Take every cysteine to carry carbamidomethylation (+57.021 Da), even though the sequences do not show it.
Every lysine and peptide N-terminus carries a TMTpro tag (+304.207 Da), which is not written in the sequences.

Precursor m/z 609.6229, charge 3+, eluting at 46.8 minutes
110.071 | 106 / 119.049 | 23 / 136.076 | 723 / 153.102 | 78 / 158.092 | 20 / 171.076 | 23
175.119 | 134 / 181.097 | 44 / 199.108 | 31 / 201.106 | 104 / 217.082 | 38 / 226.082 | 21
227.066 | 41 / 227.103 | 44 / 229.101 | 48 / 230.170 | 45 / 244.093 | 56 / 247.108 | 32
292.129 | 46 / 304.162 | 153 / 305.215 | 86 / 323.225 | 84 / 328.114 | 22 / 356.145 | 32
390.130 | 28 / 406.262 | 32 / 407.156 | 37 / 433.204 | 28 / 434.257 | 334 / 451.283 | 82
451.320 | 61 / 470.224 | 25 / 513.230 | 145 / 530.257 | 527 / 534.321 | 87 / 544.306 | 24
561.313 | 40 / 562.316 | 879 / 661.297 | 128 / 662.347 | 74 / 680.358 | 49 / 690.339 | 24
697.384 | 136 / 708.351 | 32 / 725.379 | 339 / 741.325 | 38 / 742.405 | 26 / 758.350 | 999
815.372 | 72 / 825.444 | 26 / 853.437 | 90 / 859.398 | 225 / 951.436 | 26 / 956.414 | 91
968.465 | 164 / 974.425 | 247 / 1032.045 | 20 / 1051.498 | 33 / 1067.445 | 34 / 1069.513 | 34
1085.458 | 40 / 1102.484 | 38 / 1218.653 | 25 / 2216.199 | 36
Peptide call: EQYQDTPMPEER
Est. probability: 0.99
Lower-ranked matches: none
Elemental formula: C71[13C]7H120N18[15N]2O28S | Calculated monoisotopic mass: 1825.8477 Da | Mass error: -0.5 ppm | Protein match: Plakophilin-2 (Pkp2, F1M7L9) | Precursor neutral mass: 1825.847 Da | Residues the ladder does not order: none
Fragment matches:
ion	m/z
y1 +R	175.12
y2 +E	304.16
y3 +E	433.20
y4 +P	530.26
y5 +M	661.30
y6 +P	758.35
y7 +T	859.40
y8 +D	974.43
y9 +Q	1102.48
b1 +E	434.26
b2 +Q	562.32
b3 +Y	725.38
b4 +Q	853.44
b5 +D	968.47
b6 +T	1069.51
y1-NH3	158.09
y4-NH3	513.23
y6-NH3	741.33
y8-H2O	956.41
y9-NH3	1085.46
b2-H2O	544.31
b3-NH3	708.35
b5-NH3	951.44
b6-H2O	1051.50
a1	406.26
a2	534.32
a3	697.38
a4	825.44
TP-H2O internal	181.10
TP internal	199.11
PM-CO internal	201.11
DT internal	217.08
PE internal	227.10
PM internal	229.10
QD internal	244.09
QY internal	292.13
PEE internal	356.15
YQD internal	407.16
immonium Y	136.08
whole tag	305.22

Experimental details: Sampled organism(s): Rattus norvegicus. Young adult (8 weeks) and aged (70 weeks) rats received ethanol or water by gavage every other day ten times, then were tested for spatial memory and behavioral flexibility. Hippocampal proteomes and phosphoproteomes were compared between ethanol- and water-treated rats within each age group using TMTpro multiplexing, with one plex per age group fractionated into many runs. Sample details: material: hippocampus; time: young adult (8 weeks old at start); tmt mix: ethanol gavage and water gavage rats; fraction: 1. Protein cleavage by trypsin. MS instrument: Q Exactive HF.